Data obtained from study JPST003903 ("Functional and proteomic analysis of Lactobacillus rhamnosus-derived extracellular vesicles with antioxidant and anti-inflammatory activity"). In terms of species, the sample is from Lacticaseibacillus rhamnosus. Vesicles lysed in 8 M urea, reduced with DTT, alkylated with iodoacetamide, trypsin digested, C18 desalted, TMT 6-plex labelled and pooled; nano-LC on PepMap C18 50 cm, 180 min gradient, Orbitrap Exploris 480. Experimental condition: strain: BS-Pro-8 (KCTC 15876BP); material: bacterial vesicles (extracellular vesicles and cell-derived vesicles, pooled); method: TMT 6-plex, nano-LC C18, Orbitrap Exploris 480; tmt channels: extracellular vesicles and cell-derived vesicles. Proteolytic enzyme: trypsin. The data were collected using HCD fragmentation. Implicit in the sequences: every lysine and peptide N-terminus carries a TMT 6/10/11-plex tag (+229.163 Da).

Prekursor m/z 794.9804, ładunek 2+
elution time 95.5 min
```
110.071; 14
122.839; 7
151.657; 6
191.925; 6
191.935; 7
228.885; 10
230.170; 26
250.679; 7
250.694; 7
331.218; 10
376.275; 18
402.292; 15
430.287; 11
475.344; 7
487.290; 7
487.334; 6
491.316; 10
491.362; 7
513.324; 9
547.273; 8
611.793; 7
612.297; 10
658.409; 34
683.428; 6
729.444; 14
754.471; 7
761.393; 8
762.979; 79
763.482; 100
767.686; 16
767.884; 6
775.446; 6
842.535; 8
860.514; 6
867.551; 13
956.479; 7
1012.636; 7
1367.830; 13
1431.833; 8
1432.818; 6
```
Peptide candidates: {"TVM[+15.9949]GLLAPNAK": 0.99}
Modifications: oxidation on M3
Molecular formula: C65[13C]8H127N15[15N]2O19S
Bonds covered: 7 of 10
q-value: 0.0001
Measured neutral mass: 1587.946 Da
Order not fixed by the main ion series: G4-L5, P8-A10
Identified fragments: cleaved tag at 230.170 | b1 at 331.218 | y1 at 376.275 | a2 at 402.292 | b2 at 430.287 | b3-CH4SO at 513.324 | y4 at 658.409 | b5-CH4SO at 683.428 | y5 at 729.444 | prec-CH4SO 2+ at 762.979 | prec-CH4SO 2+ M+1 at 763.482 | y6 at 842.535 | b6 at 860.514 | b7-CH4SO at 867.551 | y8 at 1012.636